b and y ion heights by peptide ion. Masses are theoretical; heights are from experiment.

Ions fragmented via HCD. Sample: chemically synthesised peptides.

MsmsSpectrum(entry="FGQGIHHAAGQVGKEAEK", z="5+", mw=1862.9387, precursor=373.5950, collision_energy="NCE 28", productMz=np.array([147.113, 205.097, 254.145, 259.798, 276.155, 283.477, 302.669, 326.163, 331.179, 333.156, 347.193, 380.714, 389.193, 390.177, 408.883, 424.712, 444.743, 454.569, 460.230, 473.254, 476.235, 488.741, 492.264, 508.772, 511.271, 530.271, 544.291, 552.770, 573.285, 604.330, 612.820, 640.320, 661.352, 681.350, 760.420, 777.379, 848.416, 945.500, 976.475, 1016.537, 1087.574]), i=np.array([4900, 1600, 200, 600, 1100, 100, 1000, 200, 5298, 700, 3101, 2900, 3701, 1000, 1600, 2400, 200, 3301, 1600, 2000, 5601, 2200, 400, 1600, 3301, 200, 1801, 900, 200, 2100, 2900, 1300, 10000, 600, 2100, 600, 200, 400, 200, 200, 100]), assignment=["y1", "b2", "y7 3+", "b7 3+", "y2", "b8 3+", "y5 2+", "b10 3+", "y6 2+", "b3", "y3", "y7 2+", "b7 2+", "b4", "y12 3+", "b8 2+", "y8 2+", "y13 3+", "b9 2+", "y9 2+", "y4", "b10 2+", "y14 3+", "y10 2+", "y15 3+", "b16 3+", "y11 2+", "b11 2+", "b17 3+", "y5", "y12 2+", "b6", "y6", "y13 2+", "y7", "b7", "b8", "y9", "b10", "y10", "y11"])

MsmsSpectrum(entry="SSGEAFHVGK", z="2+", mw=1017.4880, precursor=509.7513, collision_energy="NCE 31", productMz=np.array([147.113, 175.071, 204.134, 232.093, 303.203, 329.687, 361.135, 394.208, 422.719, 432.173, 440.262, 466.235, 587.330, 658.367, 716.300, 787.410, 815.368, 844.431, 931.463]), i=np.array([4299, 5601, 4500, 800, 2900, 700, 1100, 800, 5400, 600, 3501, 5400, 3601, 7500, 1000, 2900, 1000, 10000, 1500]), assignment=["y1", "b2", "y2", "b3", "y3", "y6 2+", "b4", "y7 2+", "y8 2+", "b5", "y4", "y9 2+", "y5", "y6", "b7", "y7", "b8", "y8", "y9"])

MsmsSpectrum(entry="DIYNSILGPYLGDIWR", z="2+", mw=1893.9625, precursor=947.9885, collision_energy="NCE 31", productMz=np.array([175.119, 229.118, 361.198, 392.182, 474.282, 506.225, 589.309, 593.257, 646.331, 759.415, 1019.531, 1076.552, 1189.636, 1302.720, 1389.753, 1503.795]), i=np.array([1400, 1600, 800, 400, 2200, 400, 200, 1300, 1500, 300, 3999, 10000, 7002, 1100, 1200, 400]), assignment=["y1", "b2", "y2", "b3", "y3", "b4", "y4", "b5", "y5", "y6", "y8", "y9", "y10", "y11", "y12", "y13"])

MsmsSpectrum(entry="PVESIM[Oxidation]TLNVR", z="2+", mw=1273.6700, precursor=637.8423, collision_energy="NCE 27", productMz=np.array([175.119, 197.128, 274.187, 326.171, 375.202, 388.230, 413.203, 431.744, 475.260, 501.314, 526.287, 539.782, 589.316, 602.362, 673.323, 749.397, 774.370, 862.482, 887.454, 949.514, 1001.497, 1078.556, 1100.566, 1177.625]), i=np.array([900, 6299, 400, 4700, 200, 1500, 2600, 200, 300, 1000, 1400, 2100, 1100, 2700, 600, 6699, 300, 2800, 200, 5898, 200, 10000, 300, 1700]), assignment=["y1", "b2", "y2", "b3", "y6 2+", "y3", "b4", "y7 2+", "y8 2+", "y4", "b5", "y9 2+", "y10 2+", "y5", "b6", "y6", "b7", "y7", "b8", "y8", "b9", "y9", "b10", "y10"])

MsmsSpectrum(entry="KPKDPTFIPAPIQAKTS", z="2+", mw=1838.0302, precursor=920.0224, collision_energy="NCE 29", productMz=np.array([226.155, 335.193, 354.250, 406.230, 469.277, 512.795, 548.313, 596.840, 653.382, 717.411, 744.425, 752.930, 807.448, 814.446, 815.462, 816.977, 855.975, 867.501, 912.515, 927.530, 1025.599, 1095.620, 1305.757, 1370.768, 1433.815, 1485.795, 1504.852]), i=np.array([2778, 3333, 1666, 2222, 6665, 555, 1111, 1111, 1111, 3333, 3333, 3333, 1666, 2778, 6113, 5557, 3333, 5557, 8335, 10000, 1666, 5557, 2778, 5000, 1666, 555, 1666]), assignment=["b2", "y3", "b3", "y4", "b4", "b9 2+", "b10 2+", "b11 2+", "b12 2+", "b13 2+", "y7", "b14 2+", "y15 2+", "b7", "y8", "b15 2+", "y16 2+", "b16 2+", "y9", "b8", "y10", "b10", "b12", "y13", "b13", "y14", "b14"])

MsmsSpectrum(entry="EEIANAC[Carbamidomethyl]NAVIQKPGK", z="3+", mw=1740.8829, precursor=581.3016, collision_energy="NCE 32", productMz=np.array([147.113, 204.134, 259.092, 301.187, 335.716, 372.177, 385.250, 420.769, 429.282, 443.214, 477.790, 557.257, 557.341, 557.805, 593.324, 628.294, 650.346, 670.425, 685.864, 742.406, 769.493, 840.530, 954.573, 973.404, 1114.604, 1185.641]), i=np.array([1801, 800, 4900, 10000, 600, 600, 500, 300, 3301, 200, 500, 500, 3501, 2200, 2300, 500, 3101, 8599, 4500, 800, 4800, 2800, 2500, 300, 1100, 500]), assignment=["y1", "y2", "b2", "y3", "y6 2+", "b3", "y7 2+", "y8 2+", "y4", "b4", "y9 2+", "b5", "y5", "y10 2+", "y11 2+", "b6", "y12 2+", "y6", "y13 2+", "y14 2+", "y7", "y8", "y9", "b9", "y10", "y11"])

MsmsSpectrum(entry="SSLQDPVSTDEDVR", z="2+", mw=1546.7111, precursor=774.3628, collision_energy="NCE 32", productMz=np.array([175.071, 175.119, 274.187, 288.155, 389.214, 416.214, 509.246, 518.257, 531.241, 633.284, 727.362, 734.332, 821.364, 920.432, 1017.485, 1132.512, 1260.570]), i=np.array([500, 900, 1700, 500, 400, 400, 600, 900, 600, 300, 200, 900, 3000, 700, 10000, 2900, 500]), assignment=["b2", "y1", "y2", "b3", "y3", "b4", "y9 2+", "y4", "b5", "y5", "b7", "y6", "y7", "y8", "y9", "y10", "y11"])

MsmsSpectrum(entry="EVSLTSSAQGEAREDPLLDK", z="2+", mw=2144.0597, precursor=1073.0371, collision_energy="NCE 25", productMz=np.array([147.113, 262.140, 316.150, 375.224, 585.361, 808.400, 858.924, 915.466, 942.471, 958.982, 985.531, 999.984, 1008.516, 1056.568, 1242.632, 1370.691, 1441.728, 1528.760, 1560.714, 1615.792, 1716.840, 1770.850, 1883.935]), i=np.array([700, 1600, 500, 1400, 10000, 700, 1000, 500, 400, 1100, 500, 900, 400, 700, 1300, 500, 700, 900, 8701, 900, 800, 500, 500]), assignment=["y1", "y2", "b3", "y3", "y5", "y15 2+", "y16 2+", "y17 2+", "b18 2+", "y18 2+", "y8", "b19 2+", "y19 2+", "y9", "y11", "y12", "y13", "y14", "b15", "y15", "y16", "b17", "b18"])

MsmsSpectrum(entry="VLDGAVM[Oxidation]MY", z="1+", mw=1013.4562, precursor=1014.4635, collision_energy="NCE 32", productMz=np.array([182.081, 213.160, 313.122, 328.187, 385.208, 456.245, 460.157, 555.314, 559.225, 702.349, 833.390, 915.395]), i=np.array([690, 1724, 2759, 2413, 1552, 10000, 7070, 3276, 1035, 1552, 345, 172]), assignment=["y1", "b2", "y2", "b3", "b4", "b5", "y3", "b6", "y4", "b7", "b8", "y8"])

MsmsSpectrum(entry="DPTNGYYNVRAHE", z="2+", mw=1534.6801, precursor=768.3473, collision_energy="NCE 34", productMz=np.array([148.060, 213.087, 285.119, 314.135, 356.156, 485.199, 512.258, 554.762, 611.326, 611.784, 710.834, 725.369, 888.432, 1051.496, 1108.517, 1222.560, 1323.608]), i=np.array([3999, 5601, 4099, 3799, 1300, 1500, 3701, 1200, 2600, 800, 2100, 6499, 10000, 4099, 8999, 5098, 1801]), assignment=["y1", "b2", "y2", "b3", "y3", "b5", "y4", "y9 2+", "y5", "y10 2+", "y12 2+", "y6", "y7", "y8", "y9", "y10", "y11"])